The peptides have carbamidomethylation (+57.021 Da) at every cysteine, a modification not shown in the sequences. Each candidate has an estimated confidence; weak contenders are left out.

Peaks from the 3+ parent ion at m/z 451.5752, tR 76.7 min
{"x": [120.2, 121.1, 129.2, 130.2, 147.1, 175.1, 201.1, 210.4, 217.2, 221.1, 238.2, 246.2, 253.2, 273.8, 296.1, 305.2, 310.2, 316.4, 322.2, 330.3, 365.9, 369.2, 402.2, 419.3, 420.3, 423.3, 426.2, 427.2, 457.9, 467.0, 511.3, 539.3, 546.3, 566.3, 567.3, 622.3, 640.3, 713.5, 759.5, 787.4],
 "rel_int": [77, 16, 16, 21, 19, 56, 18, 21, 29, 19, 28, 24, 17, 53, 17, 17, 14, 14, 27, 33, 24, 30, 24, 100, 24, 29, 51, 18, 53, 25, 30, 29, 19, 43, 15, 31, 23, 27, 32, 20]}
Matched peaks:
175.1 → y1
322.2 → y2
419.3 → y3
210.4 → y3^2
566.3 → y4
713.5 → y5
369.2 → b3
426.2 → b4
539.3 → b5
640.3 → b6
787.4 → b7
305.2 → y2-NH3
402.2 → y3-NH3
129.2 → a1
120.2 → imm. F
420.3 → y3 isotope
427.2 → b4 isotope
567.3 → y4 isotope
Likeliest peptide: RPDGITFFPFR - confident
Modified residues: none
Elemental formula: C65H93N17O15
Theoretical neutral mass: 1351.7037 Da
Error: +0.0 ppm
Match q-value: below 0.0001
Source protein: Trans-aconitate 2-methyltransferase (tam, I7G3M9)
Location: 235-245
Taxon: Mycolicibacterium smegmatis
Neutral mass: 1351.704 Da
Order not shown by the fragments: R1-D3

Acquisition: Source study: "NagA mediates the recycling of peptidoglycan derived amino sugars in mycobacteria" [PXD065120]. Derived from Mycolicibacterium smegmatis. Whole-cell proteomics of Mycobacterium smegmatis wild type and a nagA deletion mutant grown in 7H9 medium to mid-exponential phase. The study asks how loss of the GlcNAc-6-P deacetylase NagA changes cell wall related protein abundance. Experimental condition: material: whole cells; medium: Middlebrook 7H9; time: mid-exponential phase (OD600 0.8); genotype: nagA deletion mutant. The peptides result from digestion with trypsin. Measurements were performed with Orbitrap Fusion as the instrument. Fragment m/z values are accurate only to about 0.5.